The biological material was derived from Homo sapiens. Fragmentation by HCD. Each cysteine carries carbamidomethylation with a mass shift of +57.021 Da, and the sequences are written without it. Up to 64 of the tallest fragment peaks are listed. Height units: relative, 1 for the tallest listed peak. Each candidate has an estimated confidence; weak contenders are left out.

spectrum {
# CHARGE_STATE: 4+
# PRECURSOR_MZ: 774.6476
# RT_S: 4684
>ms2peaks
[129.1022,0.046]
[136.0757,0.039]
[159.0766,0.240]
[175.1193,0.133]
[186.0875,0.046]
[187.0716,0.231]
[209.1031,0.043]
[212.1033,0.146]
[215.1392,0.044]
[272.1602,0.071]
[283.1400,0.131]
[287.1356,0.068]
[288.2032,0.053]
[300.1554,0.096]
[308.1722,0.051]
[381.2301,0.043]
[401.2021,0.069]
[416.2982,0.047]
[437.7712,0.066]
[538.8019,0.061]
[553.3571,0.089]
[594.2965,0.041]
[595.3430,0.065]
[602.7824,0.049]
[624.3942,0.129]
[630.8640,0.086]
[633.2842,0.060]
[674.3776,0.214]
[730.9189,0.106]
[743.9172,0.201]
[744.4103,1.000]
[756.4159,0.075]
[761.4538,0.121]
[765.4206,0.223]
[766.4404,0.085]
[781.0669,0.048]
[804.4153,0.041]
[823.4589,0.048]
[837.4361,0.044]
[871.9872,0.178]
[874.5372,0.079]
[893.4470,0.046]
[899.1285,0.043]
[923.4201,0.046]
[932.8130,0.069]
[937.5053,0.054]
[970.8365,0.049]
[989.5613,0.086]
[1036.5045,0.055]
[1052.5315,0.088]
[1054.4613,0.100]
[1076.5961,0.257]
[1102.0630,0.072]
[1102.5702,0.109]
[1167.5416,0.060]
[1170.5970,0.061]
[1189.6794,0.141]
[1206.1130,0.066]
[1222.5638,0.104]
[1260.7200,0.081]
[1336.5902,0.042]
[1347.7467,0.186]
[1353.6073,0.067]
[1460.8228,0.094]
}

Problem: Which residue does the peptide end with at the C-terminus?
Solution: Arginine, written R.

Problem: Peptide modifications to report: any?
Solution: None.

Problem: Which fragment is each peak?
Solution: 1076.5961 = y9, 159.0766 = a2, 187.0716 = b2, 674.3776 = y12++, 1347.7467 = y12, 871.9872 = y16++, 212.1033 = int. PN, 1189.6794 = y10, 175.1193 = y1, 283.1400 = int. PNA, 624.3942 = y5, 761.4538 = y6, 1102.5702 = y20++ 13C, 730.9189 = y13++, 1222.5638 = b12, 300.1554 = b3, 1460.8228 = y13, 553.3571 = y4, 1052.5315 = y19++, 989.5613 = y8, 630.8640 = y11++, 766.4404 = y14++, 1260.7200 = y11, 874.5372 = y7, 1102.0630 = y20++, 272.1602 = a3, 932.8130 = y26+++, 401.2021 = b4, 287.1356 = int. TNA, 1353.6073 = b13, 1206.1130 = y22++, 437.7712 = y7++, 595.3430 = y10++, 1170.5970 = y21++, 538.8019 = y9++, 937.5053 = y17++, 288.2032 = y2, 308.1722 = int. VAH, 602.7824 = b12-H2O++, 823.4589 = y15++, 416.2982 = y3, 893.4470 = b9, 186.0875 = int. NA, 837.4361 = y23+++, 215.1392 = int. LT, 899.1285 = y25+++, 381.2301 = y6++, 209.1031 = int. AH, 1336.5902 = b13-NH3, 804.4153 = y22+++

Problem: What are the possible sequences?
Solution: DALTNAVAHVDDMPNALSALSDLHAHKLR, probability 99%

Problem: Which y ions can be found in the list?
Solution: y1, y2, y3, y4, y5, y6, y7, y8, y9, y10, y11, y12, y13, y14, y15, y16, y17, y19, y20, y21, y22, y23, y25 and y26.